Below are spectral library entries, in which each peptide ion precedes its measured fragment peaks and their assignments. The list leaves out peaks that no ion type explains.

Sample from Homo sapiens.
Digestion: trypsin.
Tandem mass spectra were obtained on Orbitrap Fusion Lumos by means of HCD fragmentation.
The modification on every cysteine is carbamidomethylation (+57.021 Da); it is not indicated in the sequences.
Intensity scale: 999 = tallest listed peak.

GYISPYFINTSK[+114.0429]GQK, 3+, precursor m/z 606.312
147.112 : 78 (y1),
173.128 : 309 (internal-IS-28),
193.097 : 999 (a2),
201.123 : 215 (internal-IS),
221.092 : 270 (b2),
233.128 : 289 (internal-PY-28),
261.123 : 180 (internal-PY),
334.175 : 90 (b3),
348.156 : 194 (internal-SPY),
375.201 : 197 (internal-FIN),
408.193 : 181 (internal-PYF),
495.222 : 153 (internal-SPYF),
661.362 : 107 (y5),
698.868 : 630 (y11^2),
742.385 : 317 (y12^2),
744.400 : 122 (y6-18),
762.403 : 141 (y6),
859.436 : 100 (y7-17),
876.455 : 658 (y7),
989.539 : 631 (y8),
1136.604 : 576 (y9),
1299.670 : 164 (y10)
Est. probability: 90%
Alternative assignments: GYISPYFINTSKGQK[+114.0429] (confidence 10%)

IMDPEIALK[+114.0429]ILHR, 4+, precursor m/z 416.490
158.094 : 285 (y1-17),
175.118 : 999 (y1),
217.135 : 303 (a2),
425.262 : 418 (y3),
447.279 : 623 (y6^2),
482.801 : 332 (y7^2),
538.350 : 622 (y4),
539.345 : 414 (y8^2)
Est. probability: 99%

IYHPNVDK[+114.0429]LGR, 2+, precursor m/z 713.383
175.119 : 28 (y1),
235.119 : 38 (internal-HP),
249.161 : 38 (a2),
396.202 : 53 (b3-18),
414.214 : 373 (b3),
506.781 : 106 (y8^2),
566.307 : 137 (y9-18^2),
575.312 : 286 (y9^2),
587.365 : 73 (y4),
702.392 : 40 (y5),
915.508 : 52 (y7),
1012.554 : 999 (y8),
1149.615 : 77 (y9)
Est. probability: 99%